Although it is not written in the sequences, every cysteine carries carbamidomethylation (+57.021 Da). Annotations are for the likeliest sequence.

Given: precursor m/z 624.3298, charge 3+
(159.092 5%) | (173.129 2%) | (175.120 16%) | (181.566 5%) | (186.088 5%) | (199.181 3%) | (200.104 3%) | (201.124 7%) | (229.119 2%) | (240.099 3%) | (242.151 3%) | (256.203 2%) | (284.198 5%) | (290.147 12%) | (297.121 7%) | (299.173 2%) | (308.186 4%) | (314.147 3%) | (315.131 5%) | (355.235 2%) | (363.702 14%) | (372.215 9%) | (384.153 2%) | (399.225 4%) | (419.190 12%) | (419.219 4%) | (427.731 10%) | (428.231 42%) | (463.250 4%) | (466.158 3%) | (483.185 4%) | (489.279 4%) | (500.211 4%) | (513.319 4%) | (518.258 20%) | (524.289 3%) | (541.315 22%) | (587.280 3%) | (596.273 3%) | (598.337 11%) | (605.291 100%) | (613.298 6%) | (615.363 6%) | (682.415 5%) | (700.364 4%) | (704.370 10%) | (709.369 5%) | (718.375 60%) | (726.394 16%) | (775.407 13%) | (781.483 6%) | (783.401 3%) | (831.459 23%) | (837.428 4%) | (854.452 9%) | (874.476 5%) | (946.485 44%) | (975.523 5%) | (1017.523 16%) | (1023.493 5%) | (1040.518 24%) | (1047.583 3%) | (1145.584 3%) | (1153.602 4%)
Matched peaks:
175.12	y1
290.15	y2
419.19	y3
518.26	y4
605.29	y5
718.38	y6
831.46	y7
946.49	y8
1017.52	y9
1145.58	y10
428.23	b3
541.32	b4
598.34	b5
726.39	b6
363.70	b6++
854.45	b7
427.73	b7++
463.25	b8++
1040.52	b9
1153.60	b10
587.28	y5-H2O
700.36	y6-H2O
524.29	b4-NH3
709.37	b6-NH3
837.43	b7-NH3
419.22	b7-NH3++
1023.49	b9-NH3
513.32	a4
173.13	internal LS-CO
186.09	internal GQ
200.10	internal QA
201.12	internal LS
229.12	internal DL
242.15	internal AK(ac)
256.20	internal K(ac)L-CO
284.20	internal K(ac)L
299.17	internal LGQ
314.15	internal GQQ
315.13	internal QAD
355.24	internal AK(ac)L
159.09	immonium W
First choice: WAK(ac)LGQQADLLSVEDR (prob. 60%); or (ac)-WAKLGQQADLLSVEDR (prob. 40%)

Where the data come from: Sample source (organism): Saccharomyces cerevisiae. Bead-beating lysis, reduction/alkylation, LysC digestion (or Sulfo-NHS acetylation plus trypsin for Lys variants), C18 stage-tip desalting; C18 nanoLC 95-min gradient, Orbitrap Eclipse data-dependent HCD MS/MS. Proteins were proteolysed with trypsin. Instrument: Orbitrap Eclipse (fragmentation by HCD).